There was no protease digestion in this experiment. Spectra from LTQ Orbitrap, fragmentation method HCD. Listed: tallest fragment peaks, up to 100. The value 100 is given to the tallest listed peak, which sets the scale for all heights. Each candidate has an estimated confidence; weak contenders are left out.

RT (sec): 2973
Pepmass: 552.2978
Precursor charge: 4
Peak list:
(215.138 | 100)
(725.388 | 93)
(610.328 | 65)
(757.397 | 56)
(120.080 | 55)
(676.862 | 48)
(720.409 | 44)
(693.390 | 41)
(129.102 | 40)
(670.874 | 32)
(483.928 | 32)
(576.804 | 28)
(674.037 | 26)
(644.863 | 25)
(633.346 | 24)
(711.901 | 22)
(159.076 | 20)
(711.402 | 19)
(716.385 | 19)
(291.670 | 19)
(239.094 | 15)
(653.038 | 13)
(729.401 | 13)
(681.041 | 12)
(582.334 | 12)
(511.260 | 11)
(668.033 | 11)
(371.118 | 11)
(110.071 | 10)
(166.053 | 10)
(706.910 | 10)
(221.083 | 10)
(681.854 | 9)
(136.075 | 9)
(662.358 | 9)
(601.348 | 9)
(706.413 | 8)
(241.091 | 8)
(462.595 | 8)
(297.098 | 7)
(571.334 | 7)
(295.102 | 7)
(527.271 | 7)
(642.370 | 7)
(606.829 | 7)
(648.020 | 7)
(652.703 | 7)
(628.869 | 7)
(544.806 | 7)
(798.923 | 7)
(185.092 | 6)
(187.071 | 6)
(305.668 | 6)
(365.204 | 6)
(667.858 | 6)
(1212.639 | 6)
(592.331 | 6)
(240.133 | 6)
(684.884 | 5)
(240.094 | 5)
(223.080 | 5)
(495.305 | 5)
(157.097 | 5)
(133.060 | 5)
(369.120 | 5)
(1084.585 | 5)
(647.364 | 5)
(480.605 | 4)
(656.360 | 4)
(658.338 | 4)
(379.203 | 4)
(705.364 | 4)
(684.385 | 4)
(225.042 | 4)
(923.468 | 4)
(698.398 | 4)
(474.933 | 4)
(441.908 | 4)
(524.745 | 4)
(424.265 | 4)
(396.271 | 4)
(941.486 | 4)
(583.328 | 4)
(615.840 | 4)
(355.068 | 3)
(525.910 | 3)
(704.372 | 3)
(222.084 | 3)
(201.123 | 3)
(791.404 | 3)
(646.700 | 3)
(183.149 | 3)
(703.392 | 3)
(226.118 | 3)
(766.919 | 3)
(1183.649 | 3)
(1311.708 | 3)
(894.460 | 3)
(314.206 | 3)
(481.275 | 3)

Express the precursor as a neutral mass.
2205.162 Da, obtained as 4 × (m/z − 1.00728).

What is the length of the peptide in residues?
The peptide is 20 residues long.

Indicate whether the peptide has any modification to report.
Yes, modified as follows: oxidation on M20.

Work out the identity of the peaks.
110.071 (immonium H), 120.080 (immonium F), 129.102 (int VG-28), 157.097 (int VG), 159.076 (a2), 166.053 (y1), 185.092 (int PS), 187.071 (b2), 201.123 (y2-64), 305.668 (b6(2+)), 379.203 (b7(2+)), 424.265 (int PRAV), 483.928 (y13(3+)), 511.260 (b5), 527.271 (y9(2+)), 544.806 (y10-64(2+)), 571.334 (int PRAVF), 576.804 (y10(2+)), 582.334 (a6), 601.348 (y11-64(2+)), 610.328 (b6), 633.346 (y11(2+)), 644.863 (y12-64(2+)), 648.020 (b18(3+)), 667.858 (y12-18(2+)), 674.037 (y18(3+)), 676.862 (y12(2+)), 681.041 (b19(3+)), 693.390 (y13-64(2+)), 716.385 (y13-18(2+)), 725.388 (y13(2+)), 729.401 (a7), 757.397 (b7), 766.919 (y14-64(2+)), 798.923 (y14(2+)), 923.468 (b9-18), 941.486 (b9)

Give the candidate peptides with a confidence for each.
DAPRAVFPSIVGRPRHQGVM[+15.9949]
Probability correct: 0.99

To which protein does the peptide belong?
Actin, cytoplasmic 2 (ACTG1, P63261), residues 25 to 44 (other genes whose proteins hold it: 5).

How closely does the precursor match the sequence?
m/z calculated: 552.2970. Resulting error: +1.4 ppm.